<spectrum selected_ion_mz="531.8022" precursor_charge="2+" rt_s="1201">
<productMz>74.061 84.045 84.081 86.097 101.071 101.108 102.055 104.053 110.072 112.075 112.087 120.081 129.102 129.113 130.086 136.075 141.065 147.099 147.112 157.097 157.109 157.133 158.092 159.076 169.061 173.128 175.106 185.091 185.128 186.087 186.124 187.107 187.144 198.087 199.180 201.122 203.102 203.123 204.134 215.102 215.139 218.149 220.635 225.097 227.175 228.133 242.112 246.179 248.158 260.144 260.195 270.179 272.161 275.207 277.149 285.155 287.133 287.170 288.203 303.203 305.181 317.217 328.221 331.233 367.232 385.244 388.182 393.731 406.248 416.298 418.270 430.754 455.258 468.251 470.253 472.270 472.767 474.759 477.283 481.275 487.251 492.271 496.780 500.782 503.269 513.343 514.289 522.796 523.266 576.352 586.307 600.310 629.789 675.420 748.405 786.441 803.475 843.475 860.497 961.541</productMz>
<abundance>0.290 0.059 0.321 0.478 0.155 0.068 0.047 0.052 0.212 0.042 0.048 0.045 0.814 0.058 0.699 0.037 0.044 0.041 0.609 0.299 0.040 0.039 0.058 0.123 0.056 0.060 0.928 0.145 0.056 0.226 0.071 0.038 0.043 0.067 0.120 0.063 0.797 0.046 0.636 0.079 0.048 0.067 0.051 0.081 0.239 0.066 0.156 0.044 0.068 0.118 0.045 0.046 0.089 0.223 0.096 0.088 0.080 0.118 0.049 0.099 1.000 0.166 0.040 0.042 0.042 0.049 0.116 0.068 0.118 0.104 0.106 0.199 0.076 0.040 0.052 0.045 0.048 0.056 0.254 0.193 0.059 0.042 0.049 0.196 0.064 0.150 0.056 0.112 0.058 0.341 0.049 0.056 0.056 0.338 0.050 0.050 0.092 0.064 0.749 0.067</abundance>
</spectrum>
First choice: TTGQVVAMKK (0.99)
Elemental formula: C45H83N13O14S; Error: -0.4 ppm; Intensity explained: 58%; Bond coverage: 9 of 9; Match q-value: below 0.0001; Species: Homo sapiens; Measured neutral mass: 1061.590 Da
Assignments: 147.112 is y1 | 275.207 is y2 | 406.248 is y3 | 477.283 is y4 | 576.352 is y5 | 675.420 is y6 | 803.475 is y7 | 860.497 is y8 | 430.754 is y8++ | 961.541 is y9 | 481.275 is y9++ | 203.102 is b2 | 388.182 is b4 | 487.251 is b5 | 129.102 is y1-H2O | 130.086 is y1-NH3 | 393.731 is y7-NH3++ | 843.475 is y8-NH3 | 472.270 is y9-H2O++ | 472.767 is y9-NH3++ | 185.091 is b2-H2O | 242.112 is b3-H2O | 74.061 is a1 | 175.106 is a2 | 522.796 is parent-H2O++ | 141.065 is internal-TG-H2O | 158.092 is internal-GQ-CO | 159.076 is internal-TG | 186.087 is internal-GQ | 228.133 is internal-QV | 260.144 is internal-MK | 270.179 is internal-VVA | 285.155 is internal-GQV | 287.133 is internal-TGQ | 84.045 is imm Q-NH3 | 84.081 is imm K-NH3 | 101.071 is imm Q | 101.108 is imm K | 104.053 is imm M

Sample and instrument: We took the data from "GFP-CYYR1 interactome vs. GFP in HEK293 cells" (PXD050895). Organism: Homo sapiens. Proteins were subjected to digestion with trypsin. Instrument = Q Exactive HF-X; fragmentation = HCD.